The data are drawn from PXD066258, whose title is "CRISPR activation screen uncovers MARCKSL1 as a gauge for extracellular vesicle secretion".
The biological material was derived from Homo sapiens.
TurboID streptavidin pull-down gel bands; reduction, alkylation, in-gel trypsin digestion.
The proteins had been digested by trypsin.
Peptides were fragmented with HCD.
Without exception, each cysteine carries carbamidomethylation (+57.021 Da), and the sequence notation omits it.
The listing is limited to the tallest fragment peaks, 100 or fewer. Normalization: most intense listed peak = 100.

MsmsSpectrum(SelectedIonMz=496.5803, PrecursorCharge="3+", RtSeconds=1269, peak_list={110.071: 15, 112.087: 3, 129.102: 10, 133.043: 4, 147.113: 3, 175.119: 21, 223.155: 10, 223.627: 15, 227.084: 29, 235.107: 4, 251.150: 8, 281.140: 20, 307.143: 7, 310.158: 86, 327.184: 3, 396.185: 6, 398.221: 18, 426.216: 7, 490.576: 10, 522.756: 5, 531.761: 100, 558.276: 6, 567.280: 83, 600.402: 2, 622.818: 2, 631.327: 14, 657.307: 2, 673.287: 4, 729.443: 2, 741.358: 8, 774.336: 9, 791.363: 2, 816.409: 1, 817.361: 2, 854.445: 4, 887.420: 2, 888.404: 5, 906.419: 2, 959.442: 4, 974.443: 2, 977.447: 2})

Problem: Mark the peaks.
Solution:
175.119,y1 +R
223.627,y3 2+ +RD
281.140,y4 2+ +D
791.363,y6 +TE
396.185,y6 2+
531.761,y9 2+ +ASL
567.280,y10 2+ +A
426.216,b2 +K(bio)A
657.307,b10 2+
673.287,y5-NH3
774.336,y6-NH3
887.420,y7-NH3
974.443,y8-NH3
522.756,y9-H2O 2+
558.276,y10-H2O 2+
327.184,a1
398.221,a2
490.576,precursor-H2O 3+
112.087,Imm-R-NH3

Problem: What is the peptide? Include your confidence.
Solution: K(bio)AASLTEDRDR [90%]

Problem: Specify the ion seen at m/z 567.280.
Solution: The peak at m/z 567.280 is the ion y10 2+, which here means the last 10 residues (AASLTEDRDR), charge 2+.